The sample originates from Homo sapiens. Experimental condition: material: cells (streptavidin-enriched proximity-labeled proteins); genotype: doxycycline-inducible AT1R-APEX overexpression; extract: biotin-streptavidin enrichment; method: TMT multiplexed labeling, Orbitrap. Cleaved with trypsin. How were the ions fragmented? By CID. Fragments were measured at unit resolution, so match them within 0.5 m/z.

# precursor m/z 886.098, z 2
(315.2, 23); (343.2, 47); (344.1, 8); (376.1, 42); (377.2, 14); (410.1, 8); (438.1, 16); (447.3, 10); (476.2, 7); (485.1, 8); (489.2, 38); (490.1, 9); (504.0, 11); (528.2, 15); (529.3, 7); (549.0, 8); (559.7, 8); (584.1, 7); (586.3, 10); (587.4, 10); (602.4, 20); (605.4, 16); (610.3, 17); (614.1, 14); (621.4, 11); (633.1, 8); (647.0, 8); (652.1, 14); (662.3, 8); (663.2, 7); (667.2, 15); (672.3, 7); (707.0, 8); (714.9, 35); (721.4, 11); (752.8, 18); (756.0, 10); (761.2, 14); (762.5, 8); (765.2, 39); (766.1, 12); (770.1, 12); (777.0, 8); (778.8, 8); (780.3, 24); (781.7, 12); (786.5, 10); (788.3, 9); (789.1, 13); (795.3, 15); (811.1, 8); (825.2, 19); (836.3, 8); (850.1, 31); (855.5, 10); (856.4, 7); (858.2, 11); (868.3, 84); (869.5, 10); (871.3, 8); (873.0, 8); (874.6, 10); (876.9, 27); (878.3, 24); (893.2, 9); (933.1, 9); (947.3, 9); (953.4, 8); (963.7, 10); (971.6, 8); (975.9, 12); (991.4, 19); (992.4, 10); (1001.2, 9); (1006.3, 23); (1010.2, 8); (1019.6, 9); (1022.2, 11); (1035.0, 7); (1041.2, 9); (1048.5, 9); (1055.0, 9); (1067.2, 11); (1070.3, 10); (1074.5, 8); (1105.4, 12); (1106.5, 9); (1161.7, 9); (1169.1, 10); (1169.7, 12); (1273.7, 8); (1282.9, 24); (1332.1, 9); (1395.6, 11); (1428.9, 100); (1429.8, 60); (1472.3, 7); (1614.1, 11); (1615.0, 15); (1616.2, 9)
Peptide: (+229.16)-LPGLGIIIYLLK(+229.16)
Confidence in the match: almost certain
PTMs: a TMT 6/10/11-plex tag on the N-terminus and a TMT 6/10/11-plex tag on K12
Molecular formula: C82[13C]8H153N15[15N]2O18
Theoretical neutral mass: 1770.1789 Da
Share of listed intensity explained: 42%
Bonds covered: 9 of 11
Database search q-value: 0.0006
Neutral mass: 1770.181 Da
Ion assignments:
a1 315.2
b1 343.2
y1 376.1
y1 M+1 377.2
y2 489.2
y2 M+1 490.1
y3 602.4
b4 610.3
b5 667.2
y11 2+ 714.9
y4 765.2
y4 M+1 766.1
b6 780.3
prec-H2O 2+ 876.9
y5 878.3
y6 991.4
y6 M+1 992.4
y8 1161.7
b9 1169.7
b10 1282.9
b11 1395.6
y11 1428.9
y11 M+1 1429.8